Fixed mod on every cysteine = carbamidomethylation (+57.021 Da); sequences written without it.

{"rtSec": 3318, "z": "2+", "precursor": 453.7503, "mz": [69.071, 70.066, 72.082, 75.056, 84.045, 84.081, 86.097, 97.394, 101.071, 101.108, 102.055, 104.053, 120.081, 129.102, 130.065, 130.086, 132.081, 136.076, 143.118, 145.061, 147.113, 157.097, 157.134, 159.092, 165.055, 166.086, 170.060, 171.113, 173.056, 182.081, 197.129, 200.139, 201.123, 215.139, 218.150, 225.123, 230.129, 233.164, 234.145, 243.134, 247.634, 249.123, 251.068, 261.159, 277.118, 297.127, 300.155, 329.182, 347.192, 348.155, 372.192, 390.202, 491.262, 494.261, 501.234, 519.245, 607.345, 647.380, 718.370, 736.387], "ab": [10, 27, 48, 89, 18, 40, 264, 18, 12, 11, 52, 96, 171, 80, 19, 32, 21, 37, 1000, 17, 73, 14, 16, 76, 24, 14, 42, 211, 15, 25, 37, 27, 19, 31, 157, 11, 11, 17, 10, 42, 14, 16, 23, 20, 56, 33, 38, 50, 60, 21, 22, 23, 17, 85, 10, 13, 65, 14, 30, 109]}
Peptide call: GIELFEAK (prob. 0.99)
PTMs: none
Mass error: +0.2 ppm
Backbone bonds with an ion: 6 of 7
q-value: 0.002
Taxon: Porites lobata
Peptide ends: one end was not made by the enzyme
Order taken from the database: G1-I2
Peaks accounted for: 143.118 = a2; 86.097 = imm(L/I); 171.113 = b2; 120.081 = imm(F); 218.150 = y2; 736.387 = y6; 494.261 = y4; 129.102 = y1-H2O; 147.113 = y1; 607.345 = y5; 347.192 = y3; 277.118 = int. FE; 102.055 = imm(E); 329.182 = y3-H2O; 243.134 = int. IE; 84.081 = imm(K-NH3); 300.155 = b3; 130.086 = y1-NH3; 215.139 = int. IE-CO; 718.370 = y6-H2O; 200.139 = y2-H2O; 390.202 = int. ELF; 372.192 = int. ELF-H2O; 348.155 = int. FEA; 261.159 = int. LF; 201.123 = y2-NH3; 84.045 = imm(E-H2O); 233.164 = int. LF-CO; 249.123 = int. FE-CO; 247.634 = y4 2+; 519.245 = int. ELFE; 225.123 = int. IE-H2O; 101.108 = imm(K)

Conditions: Sample source (organism): Porites lobata. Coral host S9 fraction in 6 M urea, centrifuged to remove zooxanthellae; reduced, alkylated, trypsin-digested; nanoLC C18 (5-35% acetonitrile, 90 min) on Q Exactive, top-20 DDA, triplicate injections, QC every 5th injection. The sample: material: coral fragment; extract: host S9 post-mitochondrial protein fraction, tryptic digest. The protease here was trypsin. Acquisition details: instrument Q Exactive, fragmentation HCD.